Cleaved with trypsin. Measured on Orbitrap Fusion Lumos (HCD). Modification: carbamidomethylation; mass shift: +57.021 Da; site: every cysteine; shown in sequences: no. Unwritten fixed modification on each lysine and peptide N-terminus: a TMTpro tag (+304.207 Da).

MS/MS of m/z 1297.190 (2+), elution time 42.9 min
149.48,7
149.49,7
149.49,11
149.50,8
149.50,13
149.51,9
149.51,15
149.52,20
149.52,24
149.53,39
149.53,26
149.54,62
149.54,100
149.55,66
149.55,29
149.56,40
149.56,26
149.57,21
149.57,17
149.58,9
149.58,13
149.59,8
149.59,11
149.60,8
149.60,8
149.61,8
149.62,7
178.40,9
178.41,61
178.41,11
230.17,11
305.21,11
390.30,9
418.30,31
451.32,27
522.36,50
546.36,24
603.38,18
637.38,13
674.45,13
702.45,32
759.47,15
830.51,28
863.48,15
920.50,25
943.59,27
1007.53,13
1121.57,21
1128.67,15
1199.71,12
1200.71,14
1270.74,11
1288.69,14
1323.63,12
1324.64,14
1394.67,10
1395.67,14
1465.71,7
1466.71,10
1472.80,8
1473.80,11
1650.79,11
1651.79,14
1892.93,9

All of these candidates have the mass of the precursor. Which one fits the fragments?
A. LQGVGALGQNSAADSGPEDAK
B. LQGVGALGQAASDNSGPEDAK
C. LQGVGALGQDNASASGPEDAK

B fits best.

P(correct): 0.99
Peaks accounted for: 522.36 = y2, 702.45 = b4, 418.30 = b1, 830.51 = b6, 451.32 = y1, 943.59 = b7, 920.50 = y6, 546.36 = b2, 1121.57 = y8, 603.38 = b3, 863.48 = y5, 759.47 = b5, 1128.67 = b9, 1324.64 = y10 13C, 1288.69 = p-NH3++, 1395.67 = y11 13C, 1651.79 = y14 13C, 1200.71 = b10 13C, 1007.53 = y7, 637.38 = y3, 674.45 = a4, 1323.63 = y10, 1199.71 = b10, 1270.74 = b11, 305.21 = tag ion, 1650.79 = y14, 1473.80 = b13 13C, 1466.71 = y12 13C, 1394.67 = y11, 390.30 = a1, 1472.80 = b13, 1465.71 = y12